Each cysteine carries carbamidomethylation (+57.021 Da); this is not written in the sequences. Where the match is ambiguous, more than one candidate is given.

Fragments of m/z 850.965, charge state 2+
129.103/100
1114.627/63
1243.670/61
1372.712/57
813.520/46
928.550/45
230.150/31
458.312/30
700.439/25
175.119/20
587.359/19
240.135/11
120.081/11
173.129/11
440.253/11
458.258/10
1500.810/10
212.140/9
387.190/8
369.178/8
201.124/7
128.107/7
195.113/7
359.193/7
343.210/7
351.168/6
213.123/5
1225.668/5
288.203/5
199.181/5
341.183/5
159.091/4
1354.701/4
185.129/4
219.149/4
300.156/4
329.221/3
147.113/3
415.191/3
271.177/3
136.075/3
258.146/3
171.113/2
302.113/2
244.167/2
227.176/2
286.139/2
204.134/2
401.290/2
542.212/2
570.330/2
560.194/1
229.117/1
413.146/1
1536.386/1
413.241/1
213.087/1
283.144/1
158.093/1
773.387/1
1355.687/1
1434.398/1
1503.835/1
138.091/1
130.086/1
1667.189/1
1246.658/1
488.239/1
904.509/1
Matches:
  VTKEEWDIIEGLIR - 0.99
PTMs: none; Elemental formula: C77H125N19O24; Theoretical neutral mass: 1699.9145 Da; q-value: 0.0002; Protein: 2,4-dienoyl-CoA reductase [(3E)-enoyl-CoA-producing], mitochondrial (Decr1, Q9CQ62); Position in protein: 317-330; Protein's organism: Mus musculus
Marked peaks: 175.12 y1 +R | 288.20 y2 +I | 401.29 y3 +L | 458.31 y4 +G | 587.36 y5 +E | 700.44 y6 +I | 813.52 y7 +I | 928.55 y8 +D | 1114.63 y9 +W | 1243.67 y10 +E | 1372.71 y11 +E | 1500.81 y12 +K | 201.12 b2 +VT | 329.22 b3 +K | 458.26 b4 +E | 773.39 b6 +EW | 158.09 y1-NH3 | 271.18 y2-NH3 | 570.33 y5-NH3 | 1225.67 y10-H2O | 1354.70 y11-H2O | 1355.69 y11-NH3 | 440.25 b4-H2O | 173.13 a2 | 171.11 internal-GL | 199.18 internal-II-CO | 212.14 internal-TK-H2O | 227.18 internal-II | 229.12 internal-DI | 230.15 internal-TK | 240.14 internal-KE-H2O | 258.15 internal-KE | 300.16 internal-IEG | 302.11 internal-WD | 341.18 internal-TKE-H2O | 359.19 internal-TKE | 369.18 internal-KEE-H2O | 387.19 internal-KEE | 413.24 internal-IIEG | 488.24 internal-TKEE | 159.09 imm W

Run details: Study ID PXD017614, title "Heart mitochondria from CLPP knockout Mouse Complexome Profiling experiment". Sample from Mus musculus. The sample: material: heart mitochondria; extract: digitonin, BN-PAGE gel slices. Digestion protease: trypsin. Run on Q Exactive. The peak lists were processed by MaxQuant, which moves fragments of known charge to their 1+ m/z.